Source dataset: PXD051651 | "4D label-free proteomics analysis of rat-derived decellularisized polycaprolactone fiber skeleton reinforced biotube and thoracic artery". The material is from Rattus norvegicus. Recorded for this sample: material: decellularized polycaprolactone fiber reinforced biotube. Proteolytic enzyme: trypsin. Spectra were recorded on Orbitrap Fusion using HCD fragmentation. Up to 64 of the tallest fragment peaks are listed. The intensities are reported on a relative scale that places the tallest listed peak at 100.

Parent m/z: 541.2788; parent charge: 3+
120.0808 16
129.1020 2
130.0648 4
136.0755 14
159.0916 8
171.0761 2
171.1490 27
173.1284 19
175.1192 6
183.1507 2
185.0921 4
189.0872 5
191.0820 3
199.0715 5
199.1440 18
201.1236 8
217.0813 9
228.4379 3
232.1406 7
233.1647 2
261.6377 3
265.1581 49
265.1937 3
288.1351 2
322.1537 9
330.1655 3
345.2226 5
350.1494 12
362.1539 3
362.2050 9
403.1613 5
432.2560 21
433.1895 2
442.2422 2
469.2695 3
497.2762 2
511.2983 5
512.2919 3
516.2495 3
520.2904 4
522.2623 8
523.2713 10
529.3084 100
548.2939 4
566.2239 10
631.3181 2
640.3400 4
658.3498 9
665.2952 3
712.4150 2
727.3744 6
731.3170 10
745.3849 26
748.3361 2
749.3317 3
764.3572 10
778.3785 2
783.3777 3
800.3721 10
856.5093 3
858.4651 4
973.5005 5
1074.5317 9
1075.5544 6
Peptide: VVYWTDISEPSIGR, probability 0.99
Modified residues: none
Chemical formula: C74H112N18O23
Matched intensity: 78%
Backbone bonds with an ion: 12 of 13
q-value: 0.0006
Source protein: Nidogen 1 (Nid1, F1LM84)
Residues: 990-1003
Taxon: Rattus norvegicus
Neutral mass: 1620.815 Da
Assignments: 136.0755 imm Y, 159.0916 imm W, 171.1490 a2, 173.1284 internal IS-CO, 175.1192 y1, 185.0921 internal PS, 189.0872 internal TD-CO, 199.0715 internal TD-H2O, 199.1440 b2, 201.1236 internal IS, 217.0813 internal TD, 232.1406 y2, 265.1581 y5^2+, 288.1351 internal WT, 322.1537 internal YW-CO, 330.1655 internal TDI, 345.2226 y3, 350.1494 internal YW, 362.2050 b3, 403.1613 internal WTD, 432.2560 y4, 511.2983 y5-H2O, 520.2904 a4, 529.3084 y5, 548.2939 b4, 566.2239 internal YWTD, 631.3181 b5-H2O, 640.3400 y6-H2O, 658.3498 y6, 727.3744 y7-H2O, 745.3849 y7, 764.3572 b6, 858.4651 y8, 973.5005 y9, 1074.5317 y10